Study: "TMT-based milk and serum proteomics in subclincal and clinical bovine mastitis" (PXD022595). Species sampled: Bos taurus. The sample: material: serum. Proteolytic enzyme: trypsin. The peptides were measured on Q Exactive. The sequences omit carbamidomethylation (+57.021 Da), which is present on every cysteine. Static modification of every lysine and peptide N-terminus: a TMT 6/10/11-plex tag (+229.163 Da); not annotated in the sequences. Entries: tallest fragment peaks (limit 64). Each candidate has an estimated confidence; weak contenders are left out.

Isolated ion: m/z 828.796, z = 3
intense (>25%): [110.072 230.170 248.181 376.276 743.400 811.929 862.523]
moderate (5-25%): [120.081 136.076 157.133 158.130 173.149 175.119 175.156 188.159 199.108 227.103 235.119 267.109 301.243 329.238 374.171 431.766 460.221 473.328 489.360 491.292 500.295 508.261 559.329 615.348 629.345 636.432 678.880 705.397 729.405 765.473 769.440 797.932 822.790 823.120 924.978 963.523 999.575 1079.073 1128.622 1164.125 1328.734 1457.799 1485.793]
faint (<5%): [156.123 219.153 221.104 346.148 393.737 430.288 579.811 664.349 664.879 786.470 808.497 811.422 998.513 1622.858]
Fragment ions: 376.28 -> y1 +K, 489.36 -> y2 +L, 636.43 -> y3 +F, 765.47 -> y4 +E, 862.52 -> y5 +P, 431.77 -> y5++, 999.58 -> y6 +H, 500.30 -> y6++, 1128.62 -> y7 +E, 1457.80 -> y10 +MVV, 729.41 -> y10++, 963.52 -> y15++, 329.24 -> b1 +V, 430.29 -> b2 +T, 559.33 -> b3 +E, 786.47 -> b5 +AR, 393.74 -> b5++, 579.81 -> b9++, 629.35 -> b10++ +V, 678.88 -> b11++ +V, 1485.79 -> b12 +E, 743.40 -> b12++, 1622.86 -> b13 +H, 811.93 -> b13++, 924.98 -> b15++ +PE, 998.51 -> b16++ +F, 491.29 -> y6-H2O++, 769.44 -> b5-NH3, 301.24 -> a1, 822.79 -> precursor-H2O+++, 823.12 -> precursor-NH3+++, 199.11 -> PE-CO internal, 227.10 -> PE internal, 235.12 -> HP internal, 267.11 -> EH internal, 374.17 -> PEF internal, 110.07 -> Imm-H, 120.08 -> Imm-F, 230.17 -> intact tag
Best candidate: VTEARPGSMVVEHPEFLK, 99%
Formula: C106[13C]8H184N26[15N]2O31S; Matched intensity: 78%; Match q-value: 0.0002; Organism: Bos taurus; Neutral mass: 2483.366 Da; Order not shown by the fragments: A4-R5, P6-S8